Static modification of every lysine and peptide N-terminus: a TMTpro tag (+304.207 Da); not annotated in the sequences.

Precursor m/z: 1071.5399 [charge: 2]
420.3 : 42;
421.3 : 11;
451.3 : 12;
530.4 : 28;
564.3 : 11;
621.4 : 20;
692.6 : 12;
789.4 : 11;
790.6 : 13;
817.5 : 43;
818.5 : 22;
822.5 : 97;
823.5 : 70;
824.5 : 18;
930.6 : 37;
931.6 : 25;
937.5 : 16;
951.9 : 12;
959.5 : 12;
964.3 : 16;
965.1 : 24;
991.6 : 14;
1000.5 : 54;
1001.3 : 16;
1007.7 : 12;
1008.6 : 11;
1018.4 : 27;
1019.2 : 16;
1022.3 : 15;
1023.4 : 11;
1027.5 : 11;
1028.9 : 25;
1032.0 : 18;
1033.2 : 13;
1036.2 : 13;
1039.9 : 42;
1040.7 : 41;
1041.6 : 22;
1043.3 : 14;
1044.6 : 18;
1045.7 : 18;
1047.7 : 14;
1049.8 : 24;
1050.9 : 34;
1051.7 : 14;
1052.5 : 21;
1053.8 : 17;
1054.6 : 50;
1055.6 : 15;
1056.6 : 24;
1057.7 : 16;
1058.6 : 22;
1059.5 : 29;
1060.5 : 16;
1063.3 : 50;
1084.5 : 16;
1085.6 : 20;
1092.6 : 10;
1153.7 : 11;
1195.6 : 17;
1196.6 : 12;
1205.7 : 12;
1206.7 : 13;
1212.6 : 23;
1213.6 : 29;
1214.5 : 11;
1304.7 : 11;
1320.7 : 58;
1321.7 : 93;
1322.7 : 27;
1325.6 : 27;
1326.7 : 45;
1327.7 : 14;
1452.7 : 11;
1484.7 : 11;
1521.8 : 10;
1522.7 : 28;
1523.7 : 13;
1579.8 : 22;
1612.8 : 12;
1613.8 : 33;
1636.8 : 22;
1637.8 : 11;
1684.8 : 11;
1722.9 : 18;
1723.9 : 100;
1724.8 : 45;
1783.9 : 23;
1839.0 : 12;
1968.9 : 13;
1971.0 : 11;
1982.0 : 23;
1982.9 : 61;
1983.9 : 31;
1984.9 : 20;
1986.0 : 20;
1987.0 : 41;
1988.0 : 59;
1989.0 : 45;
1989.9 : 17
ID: DSGGPVLQFDYEAVANR (confidence 99%)
Modified residues: only the fixed ones; Theoretical neutral mass: 2141.0714 Da; Matched intensity: 23%; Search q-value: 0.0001; From protein: Ribosomal RNA processing protein 1 homolog A (RRP1, P56182); Species: Homo sapiens; Measured neutral mass: 2141.065 Da
Peak identities:
m/z 420.3: b1
m/z 421.3: b1 iso1
m/z 530.4: y5
m/z 564.3: b3
m/z 621.4: b4
m/z 789.4: a6
m/z 817.5: b6
m/z 822.5: y7
m/z 930.6: b7
m/z 931.6: b7 iso1
m/z 937.5: y8
m/z 1058.6: b8
m/z 1084.5: y9
m/z 1195.6: y10-NH3
m/z 1196.6: y10-NH3 iso1
m/z 1205.7: b9
m/z 1212.6: y10
m/z 1320.7: b10
m/z 1325.6: y11
m/z 1521.8: y13
m/z 1612.8: b12
m/z 1722.9: y16

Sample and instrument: Sample source (organism): Homo sapiens. Conditions of this sample: strain: HEK293T; material: cultured cells; extract: AHA-labelled newly synthesized proteins, streptavidin enrichment. The protease used was trypsin. The mass spectrometer used was Orbitrap Fusion Lumos, with CID as the fragmentation method. Low-resolution MS/MS; allow 0.5 m/z on fragment masses.